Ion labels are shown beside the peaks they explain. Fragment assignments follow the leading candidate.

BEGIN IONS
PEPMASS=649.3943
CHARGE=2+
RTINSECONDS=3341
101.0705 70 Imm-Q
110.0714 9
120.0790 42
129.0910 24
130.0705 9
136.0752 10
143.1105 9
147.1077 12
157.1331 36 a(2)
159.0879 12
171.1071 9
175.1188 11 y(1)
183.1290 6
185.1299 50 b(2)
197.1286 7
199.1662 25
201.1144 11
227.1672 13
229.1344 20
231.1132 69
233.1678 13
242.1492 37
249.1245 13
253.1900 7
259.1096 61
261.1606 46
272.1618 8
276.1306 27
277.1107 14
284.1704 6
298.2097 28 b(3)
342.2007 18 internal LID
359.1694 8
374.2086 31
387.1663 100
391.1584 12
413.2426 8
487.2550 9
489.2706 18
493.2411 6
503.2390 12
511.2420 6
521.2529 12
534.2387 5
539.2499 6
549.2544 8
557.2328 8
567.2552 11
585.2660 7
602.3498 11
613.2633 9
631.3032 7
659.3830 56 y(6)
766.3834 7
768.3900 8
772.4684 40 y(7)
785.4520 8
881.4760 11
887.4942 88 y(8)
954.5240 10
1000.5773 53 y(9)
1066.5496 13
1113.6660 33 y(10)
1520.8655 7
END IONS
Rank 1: AILIDLGISQVR
Posterior probability: 99%
Theoretical neutral mass: 1296.7765 Da; Precursor error: -1.9 ppm; Bond coverage: 6 of 11; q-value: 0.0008; Measured neutral mass: 1296.774 Da; Residues the ladder does not order: A1-I2, G7-V11

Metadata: Digestion of the proteins employed trypsin.